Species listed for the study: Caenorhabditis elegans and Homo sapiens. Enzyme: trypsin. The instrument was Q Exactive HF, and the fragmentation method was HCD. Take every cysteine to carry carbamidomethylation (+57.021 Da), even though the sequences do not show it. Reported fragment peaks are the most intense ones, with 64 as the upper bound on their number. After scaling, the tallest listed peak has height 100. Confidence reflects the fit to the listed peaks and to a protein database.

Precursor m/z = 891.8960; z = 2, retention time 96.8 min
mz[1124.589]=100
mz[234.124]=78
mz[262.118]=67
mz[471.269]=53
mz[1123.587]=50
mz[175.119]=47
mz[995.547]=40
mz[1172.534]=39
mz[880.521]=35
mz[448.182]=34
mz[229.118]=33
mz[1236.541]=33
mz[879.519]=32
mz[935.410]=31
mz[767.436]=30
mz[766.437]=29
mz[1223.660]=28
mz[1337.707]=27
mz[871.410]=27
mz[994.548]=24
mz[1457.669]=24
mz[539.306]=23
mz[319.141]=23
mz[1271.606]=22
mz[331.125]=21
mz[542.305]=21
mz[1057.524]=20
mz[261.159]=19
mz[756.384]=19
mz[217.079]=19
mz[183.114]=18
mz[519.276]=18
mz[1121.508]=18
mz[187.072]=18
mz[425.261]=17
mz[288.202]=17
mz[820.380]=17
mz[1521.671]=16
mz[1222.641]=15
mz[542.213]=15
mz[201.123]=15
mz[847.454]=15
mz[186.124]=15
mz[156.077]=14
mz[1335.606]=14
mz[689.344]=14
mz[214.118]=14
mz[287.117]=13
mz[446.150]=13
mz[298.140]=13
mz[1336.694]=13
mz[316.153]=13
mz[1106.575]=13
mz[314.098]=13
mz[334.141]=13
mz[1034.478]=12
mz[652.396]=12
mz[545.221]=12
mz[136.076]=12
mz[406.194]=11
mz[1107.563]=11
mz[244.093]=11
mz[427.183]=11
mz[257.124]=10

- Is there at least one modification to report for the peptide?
  Yes, the peptide bears oxidation on M11.

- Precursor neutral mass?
  1781.777 Da [(m/z − 1.00728) × 2].

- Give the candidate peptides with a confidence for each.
  - NFGEVDSVDMM[+15.9949]APGAAR, probable
- NFGEVDSVDM[+15.9949]MAPGAAR, unlikely

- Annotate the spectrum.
  175.119 -> y1; 234.124 -> a2; 262.118 -> b2; 319.141 -> b3; 334.141 -> int. FGE; 448.182 -> b4; 471.269 -> y5; 542.305 -> y6; 689.344 -> y7; 756.384 -> y8-CH4SO; 820.380 -> y8; 871.410 -> y9-CH4SO; 935.410 -> y9; 1034.478 -> y10; 1121.508 -> y11; 1172.534 -> y12-CH4SO; 1236.541 -> y12; 1271.606 -> y13-CH4SO; 1335.606 -> y13; 1457.669 -> y15-CH4SO; 1521.671 -> y15
Probably mixed in: IDSENVEDINLNHLR (2+), giving 229.118 -> b2; 288.202 -> y2; 316.153 -> b3; 425.261 -> y3; 539.306 -> y4; 766.437 -> y6; 879.519 -> y7; 994.548 -> y8; 1123.587 -> y9; 1336.694 -> y11